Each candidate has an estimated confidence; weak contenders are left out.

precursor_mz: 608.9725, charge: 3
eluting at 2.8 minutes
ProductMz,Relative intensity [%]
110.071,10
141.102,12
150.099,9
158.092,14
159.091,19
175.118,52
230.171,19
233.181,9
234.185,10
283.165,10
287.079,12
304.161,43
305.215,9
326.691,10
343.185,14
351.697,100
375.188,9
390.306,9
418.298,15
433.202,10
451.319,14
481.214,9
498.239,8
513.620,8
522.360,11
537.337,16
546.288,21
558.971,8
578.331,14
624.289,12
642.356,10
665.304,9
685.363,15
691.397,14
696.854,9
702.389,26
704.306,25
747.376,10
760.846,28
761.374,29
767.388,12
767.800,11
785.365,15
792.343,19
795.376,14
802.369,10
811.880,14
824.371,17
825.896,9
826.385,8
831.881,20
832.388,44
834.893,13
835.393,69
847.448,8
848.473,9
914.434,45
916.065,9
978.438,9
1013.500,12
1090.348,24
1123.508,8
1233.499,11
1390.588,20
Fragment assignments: 175.12 [y1+ +R], 304.16 [y2+ +E], 433.20 [y3+ +E], 702.39 [y5+ +LR], 351.70 [y5++], 624.29 [y11++], 704.31 [y12++ +C(+57.02)], 418.30 [b1+ +(+304.21)-L], 578.33 [b2+ +C(+57.02)], 795.38 [b4+ +GC(+57.02)], 1123.51 [b8+], 696.85 [b10++ +LR], 761.37 [b11++ +E], 825.90 [b12++ +E], 158.09 [y1-NH3+], 685.36 [y5-NH3+], 343.19 [y5-NH3++], 914.43 [y8-NH3+], 1013.50 [y9-NH3+], 1390.59 [y12-NH3+], 390.31 [a1+], 767.39 [a4+], 305.22 [cleaved tag]
Rank 1: (+304.21)-LC(+57.02)GC(+57.02)VGGDLREER
Estimated confidence: 0.99
Runners-up: nothing close
Calculated monoisotopic mass: 1823.8943 Da
Precursor error: +0.8 ppm
Share of listed intensity explained: 46%
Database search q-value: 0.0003
Protein's organism: Homo sapiens
Observed mass: 1823.896 Da
Order not fixed by the main ion series: G3-C4, V5-D8, L9-R10

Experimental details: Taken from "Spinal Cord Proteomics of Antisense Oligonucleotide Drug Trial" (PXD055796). The sample derives from Homo sapiens. Conditions of this sample: run type: fraction series; material: spinal cord tissue; extract: high-pH reversed-phase peptide fraction; fraction: 62. Protease for the digest: trypsin. Fragmentation was carried out by HCD, with Orbitrap Astral as the instrument.